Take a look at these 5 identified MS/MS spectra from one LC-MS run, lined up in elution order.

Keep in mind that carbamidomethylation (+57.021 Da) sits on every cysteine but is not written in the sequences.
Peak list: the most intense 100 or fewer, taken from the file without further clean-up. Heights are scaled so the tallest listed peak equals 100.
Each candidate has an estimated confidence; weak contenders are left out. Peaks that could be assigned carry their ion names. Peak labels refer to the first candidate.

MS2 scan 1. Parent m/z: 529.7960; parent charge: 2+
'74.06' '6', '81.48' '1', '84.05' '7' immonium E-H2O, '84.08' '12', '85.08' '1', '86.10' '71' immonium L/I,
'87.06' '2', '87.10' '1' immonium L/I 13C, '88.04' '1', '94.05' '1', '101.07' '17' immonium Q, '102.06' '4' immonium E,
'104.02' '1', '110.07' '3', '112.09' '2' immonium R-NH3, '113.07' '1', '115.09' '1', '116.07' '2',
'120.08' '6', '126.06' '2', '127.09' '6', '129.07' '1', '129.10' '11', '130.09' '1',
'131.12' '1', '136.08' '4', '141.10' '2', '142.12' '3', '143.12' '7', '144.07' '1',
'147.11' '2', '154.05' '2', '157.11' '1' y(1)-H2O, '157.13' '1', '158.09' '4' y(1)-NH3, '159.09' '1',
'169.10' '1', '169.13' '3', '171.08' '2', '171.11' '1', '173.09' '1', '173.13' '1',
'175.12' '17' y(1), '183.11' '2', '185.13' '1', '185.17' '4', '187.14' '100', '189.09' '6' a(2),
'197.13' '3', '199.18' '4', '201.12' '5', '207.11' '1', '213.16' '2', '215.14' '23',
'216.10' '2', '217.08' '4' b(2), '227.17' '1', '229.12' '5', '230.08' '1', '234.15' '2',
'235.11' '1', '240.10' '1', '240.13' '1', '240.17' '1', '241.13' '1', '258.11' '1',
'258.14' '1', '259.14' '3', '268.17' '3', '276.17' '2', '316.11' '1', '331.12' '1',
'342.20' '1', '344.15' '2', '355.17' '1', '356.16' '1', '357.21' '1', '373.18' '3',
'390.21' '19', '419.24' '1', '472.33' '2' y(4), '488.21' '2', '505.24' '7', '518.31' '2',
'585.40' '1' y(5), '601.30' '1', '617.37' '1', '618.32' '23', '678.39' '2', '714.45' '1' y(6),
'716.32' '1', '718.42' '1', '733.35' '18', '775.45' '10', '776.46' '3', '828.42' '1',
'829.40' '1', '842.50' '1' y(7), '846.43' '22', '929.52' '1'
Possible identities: {"SEQEIALLR": 0.95}
Theoretical neutral mass: 1057.5768 Da
Cleavages seen: 5 of 8
Observed mass: 1057.577 Da
Another precursor seems to contribute: TLLDIDNTR (2+, m/z 530.79): b(2) 215.14, y(2) 276.17, y(3) 390.21, y(4) 505.24, y(5) 618.32, y(6) 733.35, y(7) 846.43

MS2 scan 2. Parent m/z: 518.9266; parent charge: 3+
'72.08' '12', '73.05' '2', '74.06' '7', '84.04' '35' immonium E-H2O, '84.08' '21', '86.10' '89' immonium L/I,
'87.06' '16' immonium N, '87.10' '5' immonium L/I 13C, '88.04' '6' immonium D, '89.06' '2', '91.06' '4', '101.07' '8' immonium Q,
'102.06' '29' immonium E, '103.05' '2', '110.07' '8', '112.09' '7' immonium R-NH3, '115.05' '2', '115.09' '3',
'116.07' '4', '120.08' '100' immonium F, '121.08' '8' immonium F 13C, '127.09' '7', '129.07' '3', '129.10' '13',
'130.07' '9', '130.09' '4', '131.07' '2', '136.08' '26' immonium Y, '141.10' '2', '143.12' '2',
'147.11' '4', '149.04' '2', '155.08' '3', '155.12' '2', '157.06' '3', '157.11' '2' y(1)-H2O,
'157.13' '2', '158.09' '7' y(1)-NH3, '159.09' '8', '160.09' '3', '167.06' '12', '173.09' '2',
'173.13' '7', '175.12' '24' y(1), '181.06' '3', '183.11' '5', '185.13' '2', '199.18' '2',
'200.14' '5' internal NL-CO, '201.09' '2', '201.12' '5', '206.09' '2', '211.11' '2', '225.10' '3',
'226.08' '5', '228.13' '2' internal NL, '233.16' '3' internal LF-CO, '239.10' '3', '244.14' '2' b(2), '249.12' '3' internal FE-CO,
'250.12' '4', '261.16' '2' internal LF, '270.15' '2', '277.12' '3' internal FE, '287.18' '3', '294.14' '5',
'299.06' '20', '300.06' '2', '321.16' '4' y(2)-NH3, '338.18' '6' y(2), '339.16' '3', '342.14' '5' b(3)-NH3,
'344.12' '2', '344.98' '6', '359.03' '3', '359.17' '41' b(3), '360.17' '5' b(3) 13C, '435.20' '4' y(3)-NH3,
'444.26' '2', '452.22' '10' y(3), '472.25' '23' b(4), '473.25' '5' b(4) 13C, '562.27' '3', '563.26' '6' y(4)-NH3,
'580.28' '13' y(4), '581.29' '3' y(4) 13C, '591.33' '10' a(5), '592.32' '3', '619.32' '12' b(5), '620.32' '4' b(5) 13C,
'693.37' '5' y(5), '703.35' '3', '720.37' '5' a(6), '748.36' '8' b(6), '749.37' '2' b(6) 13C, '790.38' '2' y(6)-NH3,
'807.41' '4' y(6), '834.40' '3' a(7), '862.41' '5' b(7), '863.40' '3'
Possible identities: {"RSDLFENLQNYR": 0.99}
Theoretical neutral mass: 1553.7587 Da
Cleavages seen: 10 of 11
Observed mass: 1553.758 Da

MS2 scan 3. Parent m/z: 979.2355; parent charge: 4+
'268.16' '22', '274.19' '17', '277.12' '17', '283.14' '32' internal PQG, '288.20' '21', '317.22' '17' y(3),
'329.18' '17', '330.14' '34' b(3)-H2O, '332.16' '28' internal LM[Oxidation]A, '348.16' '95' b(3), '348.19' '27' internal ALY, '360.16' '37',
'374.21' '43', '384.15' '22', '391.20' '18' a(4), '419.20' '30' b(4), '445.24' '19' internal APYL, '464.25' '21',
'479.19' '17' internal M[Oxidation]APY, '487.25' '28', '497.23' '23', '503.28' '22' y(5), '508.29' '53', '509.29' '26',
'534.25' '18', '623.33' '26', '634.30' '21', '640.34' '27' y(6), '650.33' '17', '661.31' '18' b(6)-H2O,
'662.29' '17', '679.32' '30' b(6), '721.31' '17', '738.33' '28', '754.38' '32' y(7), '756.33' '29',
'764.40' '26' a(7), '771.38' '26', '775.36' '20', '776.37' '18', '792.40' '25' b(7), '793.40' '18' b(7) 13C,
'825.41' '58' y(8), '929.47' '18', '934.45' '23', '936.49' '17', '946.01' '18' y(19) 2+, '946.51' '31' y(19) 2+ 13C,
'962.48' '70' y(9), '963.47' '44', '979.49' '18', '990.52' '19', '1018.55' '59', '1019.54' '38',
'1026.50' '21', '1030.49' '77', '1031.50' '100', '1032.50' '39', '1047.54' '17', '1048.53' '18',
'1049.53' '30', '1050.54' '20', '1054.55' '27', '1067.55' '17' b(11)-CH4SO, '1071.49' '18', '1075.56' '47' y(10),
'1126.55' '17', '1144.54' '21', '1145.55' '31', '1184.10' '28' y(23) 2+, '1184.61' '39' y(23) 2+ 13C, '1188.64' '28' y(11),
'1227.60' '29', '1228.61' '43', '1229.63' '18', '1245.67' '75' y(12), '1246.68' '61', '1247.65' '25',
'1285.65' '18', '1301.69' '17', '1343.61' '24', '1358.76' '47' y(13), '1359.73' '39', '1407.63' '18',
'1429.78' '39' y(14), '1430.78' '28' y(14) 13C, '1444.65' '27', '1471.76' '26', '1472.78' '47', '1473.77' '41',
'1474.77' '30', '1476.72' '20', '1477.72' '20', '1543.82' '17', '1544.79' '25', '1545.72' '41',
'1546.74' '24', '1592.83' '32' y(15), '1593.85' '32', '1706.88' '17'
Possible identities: {"SLM[Oxidation]APYLPQGGTGGGGSPYSEGGALYALGLIHANHGEGIK": 0.90}
Theoretical neutral mass: 3912.9105 Da
Cleavages seen: 18 of 39
Observed mass: 3912.913 Da

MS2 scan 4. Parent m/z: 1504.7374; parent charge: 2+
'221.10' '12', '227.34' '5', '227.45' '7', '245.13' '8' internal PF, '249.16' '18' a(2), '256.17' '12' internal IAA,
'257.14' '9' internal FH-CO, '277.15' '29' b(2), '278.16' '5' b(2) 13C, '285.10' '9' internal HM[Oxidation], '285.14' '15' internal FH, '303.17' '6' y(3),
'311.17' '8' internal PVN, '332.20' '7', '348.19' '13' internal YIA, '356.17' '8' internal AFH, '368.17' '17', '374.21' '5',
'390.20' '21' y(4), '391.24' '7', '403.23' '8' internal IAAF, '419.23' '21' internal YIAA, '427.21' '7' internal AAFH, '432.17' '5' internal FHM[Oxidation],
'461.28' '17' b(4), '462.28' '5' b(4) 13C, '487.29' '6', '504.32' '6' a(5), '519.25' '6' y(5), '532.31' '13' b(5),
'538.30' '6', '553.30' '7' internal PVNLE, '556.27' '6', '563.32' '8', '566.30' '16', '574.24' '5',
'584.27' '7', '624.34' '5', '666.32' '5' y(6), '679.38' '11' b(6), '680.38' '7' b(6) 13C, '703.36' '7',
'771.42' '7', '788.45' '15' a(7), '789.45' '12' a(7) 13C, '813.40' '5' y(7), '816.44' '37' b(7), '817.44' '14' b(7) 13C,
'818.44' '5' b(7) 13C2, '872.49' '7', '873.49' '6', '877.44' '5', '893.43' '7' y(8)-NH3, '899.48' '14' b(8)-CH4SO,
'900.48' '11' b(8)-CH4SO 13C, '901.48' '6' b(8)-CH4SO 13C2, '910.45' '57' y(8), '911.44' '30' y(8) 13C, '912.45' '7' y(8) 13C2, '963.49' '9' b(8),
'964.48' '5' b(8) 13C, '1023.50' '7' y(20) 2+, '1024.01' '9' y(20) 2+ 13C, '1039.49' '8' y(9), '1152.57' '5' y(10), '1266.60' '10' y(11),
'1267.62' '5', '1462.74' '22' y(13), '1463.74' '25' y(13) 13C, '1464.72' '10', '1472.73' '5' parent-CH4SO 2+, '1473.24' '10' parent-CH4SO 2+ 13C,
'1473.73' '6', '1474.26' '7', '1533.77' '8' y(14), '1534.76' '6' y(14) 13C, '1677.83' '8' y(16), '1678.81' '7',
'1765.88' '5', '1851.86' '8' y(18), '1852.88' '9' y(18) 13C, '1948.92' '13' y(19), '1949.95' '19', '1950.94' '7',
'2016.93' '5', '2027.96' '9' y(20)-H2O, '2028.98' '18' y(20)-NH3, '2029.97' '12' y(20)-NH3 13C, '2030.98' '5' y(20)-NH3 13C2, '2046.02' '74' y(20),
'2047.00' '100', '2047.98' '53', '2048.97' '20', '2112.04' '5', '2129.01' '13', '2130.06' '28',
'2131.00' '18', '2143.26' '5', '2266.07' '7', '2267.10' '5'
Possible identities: {"LYIAAFHM[Oxidation]PPSSGSAPVNLEPFFESAGR": 0.98}
Theoretical neutral mass: 3007.4538 Da
Cleavages seen: 20 of 27
Observed mass: 3007.460 Da

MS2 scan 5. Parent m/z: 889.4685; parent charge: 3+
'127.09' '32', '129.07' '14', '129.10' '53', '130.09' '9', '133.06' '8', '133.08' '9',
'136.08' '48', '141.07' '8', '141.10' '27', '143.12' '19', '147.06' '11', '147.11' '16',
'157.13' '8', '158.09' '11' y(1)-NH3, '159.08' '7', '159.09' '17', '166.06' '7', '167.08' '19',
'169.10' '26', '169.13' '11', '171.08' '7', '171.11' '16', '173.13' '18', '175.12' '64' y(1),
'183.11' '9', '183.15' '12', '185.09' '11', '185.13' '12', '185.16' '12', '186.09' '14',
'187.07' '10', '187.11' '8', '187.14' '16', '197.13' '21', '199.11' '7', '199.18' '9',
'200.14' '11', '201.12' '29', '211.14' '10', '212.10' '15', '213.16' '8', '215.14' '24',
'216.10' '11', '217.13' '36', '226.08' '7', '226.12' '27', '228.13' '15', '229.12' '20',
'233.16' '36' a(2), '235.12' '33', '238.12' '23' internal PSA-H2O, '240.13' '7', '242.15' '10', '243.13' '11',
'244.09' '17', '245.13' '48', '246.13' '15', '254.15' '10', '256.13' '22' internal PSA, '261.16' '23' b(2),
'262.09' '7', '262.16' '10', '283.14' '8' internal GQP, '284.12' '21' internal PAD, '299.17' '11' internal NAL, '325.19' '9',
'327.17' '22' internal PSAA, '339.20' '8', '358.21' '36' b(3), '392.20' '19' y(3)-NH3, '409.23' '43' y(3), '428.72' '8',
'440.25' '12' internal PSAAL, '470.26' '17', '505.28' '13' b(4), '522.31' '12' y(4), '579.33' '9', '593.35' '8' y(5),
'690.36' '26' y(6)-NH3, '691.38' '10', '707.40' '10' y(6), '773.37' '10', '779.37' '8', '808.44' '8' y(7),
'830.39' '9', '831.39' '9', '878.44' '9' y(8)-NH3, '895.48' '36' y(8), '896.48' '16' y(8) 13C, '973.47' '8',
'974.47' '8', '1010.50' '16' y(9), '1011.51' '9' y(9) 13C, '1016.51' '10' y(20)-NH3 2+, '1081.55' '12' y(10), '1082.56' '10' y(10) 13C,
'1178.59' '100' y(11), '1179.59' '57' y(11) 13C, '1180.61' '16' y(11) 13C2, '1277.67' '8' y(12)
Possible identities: {"LFPFLFGQPSAALVPADSTNALPHR": 0.90}
Theoretical neutral mass: 2665.4017 Da
Cleavages seen: 14 of 24
Observed mass: 2665.384 Da

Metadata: The proteins underwent trypsin digestion. Peptides were fragmented with HCD.